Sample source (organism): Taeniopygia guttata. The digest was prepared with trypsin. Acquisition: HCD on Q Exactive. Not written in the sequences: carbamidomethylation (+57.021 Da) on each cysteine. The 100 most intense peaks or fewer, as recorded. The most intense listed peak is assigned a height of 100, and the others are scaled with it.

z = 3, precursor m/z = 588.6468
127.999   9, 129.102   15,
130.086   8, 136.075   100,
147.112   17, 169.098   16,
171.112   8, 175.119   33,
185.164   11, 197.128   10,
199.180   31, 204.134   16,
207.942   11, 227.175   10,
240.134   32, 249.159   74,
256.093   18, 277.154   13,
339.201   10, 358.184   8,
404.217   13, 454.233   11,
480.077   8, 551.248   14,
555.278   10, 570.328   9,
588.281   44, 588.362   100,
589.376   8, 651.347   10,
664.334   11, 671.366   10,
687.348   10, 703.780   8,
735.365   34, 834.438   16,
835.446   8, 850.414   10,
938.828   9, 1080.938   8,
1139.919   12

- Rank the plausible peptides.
  1. LYPAAVDTVVAIM(ox)AEGK	0.99

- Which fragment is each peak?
  147.112 → y1
204.134 → y2
404.217 → y4
551.248 → y5
664.334 → y6
735.365 → y7
834.438 → y8
277.154 → b2
129.102 → y1-H2O
130.086 → y1-NH3
651.347 → y13-H2O(2+)
687.348 → y14-NH3(2+)
249.159 → a2
169.098 → internal PA
171.112 → internal AV
240.134 → internal PAA
339.201 → internal PAAV
555.278 → internal PAAVDT
136.075 → imm. Y
835.446 → y8 13C

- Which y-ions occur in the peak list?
  y1, y2, y4, y5, y6, y7 and y8.

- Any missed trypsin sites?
  No, none.